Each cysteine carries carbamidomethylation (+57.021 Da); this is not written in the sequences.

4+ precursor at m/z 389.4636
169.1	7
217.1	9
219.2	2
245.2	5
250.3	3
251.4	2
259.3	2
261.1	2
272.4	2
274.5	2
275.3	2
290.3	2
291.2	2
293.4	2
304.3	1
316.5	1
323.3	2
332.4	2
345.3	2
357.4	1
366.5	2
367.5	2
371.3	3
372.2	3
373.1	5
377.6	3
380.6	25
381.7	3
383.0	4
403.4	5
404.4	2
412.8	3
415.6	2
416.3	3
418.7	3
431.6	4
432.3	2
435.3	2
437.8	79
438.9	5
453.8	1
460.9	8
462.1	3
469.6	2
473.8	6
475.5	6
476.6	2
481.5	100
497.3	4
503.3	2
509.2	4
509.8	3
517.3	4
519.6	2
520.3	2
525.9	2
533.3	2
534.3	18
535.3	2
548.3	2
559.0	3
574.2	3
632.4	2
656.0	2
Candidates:
1. LMGHVASQVDELKK (99%)
Formula: C67H115N19O21S
Calculated monoisotopic mass: 1553.8236 Da
Mass error: +1.1 ppm
Share of listed intensity explained: 50%
Neutral mass: 1553.825 Da
Residues whose order the peaks leave open: G3-D10, E11-K14
Fragment matches:
217.1: a2
245.2: b2
437.8: y12 3+
481.5: y13 3+
517.3: y4

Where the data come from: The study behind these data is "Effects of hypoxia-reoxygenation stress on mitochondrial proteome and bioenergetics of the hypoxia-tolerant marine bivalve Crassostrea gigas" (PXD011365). The sample comes from Magallana gigas. Proteins were subjected to digestion with trypsin. MS2 resolution: low (0.5 m/z tolerance).